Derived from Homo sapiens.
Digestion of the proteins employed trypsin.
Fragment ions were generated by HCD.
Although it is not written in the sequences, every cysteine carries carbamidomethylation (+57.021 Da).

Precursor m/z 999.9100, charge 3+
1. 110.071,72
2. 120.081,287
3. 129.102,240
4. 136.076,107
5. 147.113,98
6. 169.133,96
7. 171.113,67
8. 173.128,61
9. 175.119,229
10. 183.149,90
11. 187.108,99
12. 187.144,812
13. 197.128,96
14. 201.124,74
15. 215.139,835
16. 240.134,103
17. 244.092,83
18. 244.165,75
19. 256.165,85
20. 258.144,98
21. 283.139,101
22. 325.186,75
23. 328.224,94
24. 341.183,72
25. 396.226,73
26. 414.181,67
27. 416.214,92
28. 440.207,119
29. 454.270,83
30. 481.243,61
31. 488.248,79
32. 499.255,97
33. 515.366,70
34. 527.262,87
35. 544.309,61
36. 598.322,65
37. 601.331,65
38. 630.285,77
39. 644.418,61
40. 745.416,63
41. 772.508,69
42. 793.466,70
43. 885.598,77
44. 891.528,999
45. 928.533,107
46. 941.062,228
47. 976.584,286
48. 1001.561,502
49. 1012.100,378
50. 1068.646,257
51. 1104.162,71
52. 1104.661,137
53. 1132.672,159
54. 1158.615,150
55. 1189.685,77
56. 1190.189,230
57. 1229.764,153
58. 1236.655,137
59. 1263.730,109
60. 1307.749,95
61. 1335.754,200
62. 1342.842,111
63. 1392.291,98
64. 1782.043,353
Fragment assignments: 175.12 -> y1 +R | 515.37 -> y4 +VLK | 644.42 -> y5 +E | 772.51 -> y6 +K | 885.60 -> y7 +I | 1229.76 -> y11 | 1342.84 -> y12 +L | 793.47 -> y14++ +QD | 1782.04 -> y16 +PV | 891.53 -> y16++ | 941.06 -> y17++ +V | 976.58 -> y18++ +A | 1012.10 -> y19++ +A | 1068.65 -> y20++ +L | 1104.16 -> y21++ +A | 1132.67 -> y22++ +G | 1190.19 -> y23++ +N(deam) | 1263.73 -> y24++ +F | 1335.75 -> y26++ +GS | 1392.29 -> y27++ +I | 928.53 -> y27+++ | 215.14 -> b2 +TI | 328.22 -> b3 +I | 197.13 -> b2-H2O | 454.27 -> b5-H2O | 601.33 -> b6-H2O | 187.14 -> a2 | 171.11 -> int. IG | 173.13 -> int. TV-CO | 201.12 -> int. TV | 240.13 -> int. KE-H2O | 244.09 -> int. QD | 256.17 -> int. ALA | 258.14 -> int. KE | 325.19 -> int. PVQ | 120.08 -> F immonium | 1104.66 -> y21++ isotope
ID: TIIGSFN(deam)GALAAVPVQDLGSTVIKEVLKR (0.90)
Modified residues: deamidation on N7; Calculated monoisotopic mass: 2996.6910 Da; Precursor error: +5.7 ppm; Explained intensity: 71%; Backbone bonds with an ion: 19 of 28; Protein: Acetyl-CoA acetyltransferase, cytosolic (ACAT2, Q9BWD1); Taxon: Homo sapiens; Observed mass: 2996.708 Da